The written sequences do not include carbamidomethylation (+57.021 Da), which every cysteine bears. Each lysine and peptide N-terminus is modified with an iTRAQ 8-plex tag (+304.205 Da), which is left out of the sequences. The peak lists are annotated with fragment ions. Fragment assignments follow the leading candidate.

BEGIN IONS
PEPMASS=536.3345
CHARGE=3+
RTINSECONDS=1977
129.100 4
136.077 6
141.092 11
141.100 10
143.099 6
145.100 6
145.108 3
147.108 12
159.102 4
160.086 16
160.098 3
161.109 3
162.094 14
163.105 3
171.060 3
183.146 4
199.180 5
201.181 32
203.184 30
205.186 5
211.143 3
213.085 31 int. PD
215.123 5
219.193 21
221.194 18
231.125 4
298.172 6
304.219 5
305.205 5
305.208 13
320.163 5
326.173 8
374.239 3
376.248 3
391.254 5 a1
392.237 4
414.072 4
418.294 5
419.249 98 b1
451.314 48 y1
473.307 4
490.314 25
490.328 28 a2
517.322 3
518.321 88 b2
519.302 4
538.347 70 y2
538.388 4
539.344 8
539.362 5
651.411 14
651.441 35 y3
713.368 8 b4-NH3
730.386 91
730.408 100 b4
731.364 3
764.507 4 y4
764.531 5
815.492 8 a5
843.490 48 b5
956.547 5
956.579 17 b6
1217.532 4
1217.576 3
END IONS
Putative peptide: NVPDIIISK (very strong, 99%)
PTMs: only the fixed ones; Calculated monoisotopic mass: 1605.9915 Da; Intensity explained: 56%; Bond coverage: 7 of 8; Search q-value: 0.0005; Observed mass: 1605.982 Da; Residues whose order the peaks leave open: P3-D4

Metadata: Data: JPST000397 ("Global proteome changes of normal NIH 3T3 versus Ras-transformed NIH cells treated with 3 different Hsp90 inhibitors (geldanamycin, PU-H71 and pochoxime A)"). The analysed material came from Mus musculus. The sample: material: cultured fibroblast cells; time: 24 h treatment; medium: DMEM with 10% fetal bovine serum; mixed in run: normal NIH-3T3 and Ras-transformed NIH-3T3 cells treated with vehicle (DMSO), geldanamycin, PU-H71 or pochoxime A. Proteins were digested with trypsin. Tandem mass spectra were obtained on TripleTOF 5600.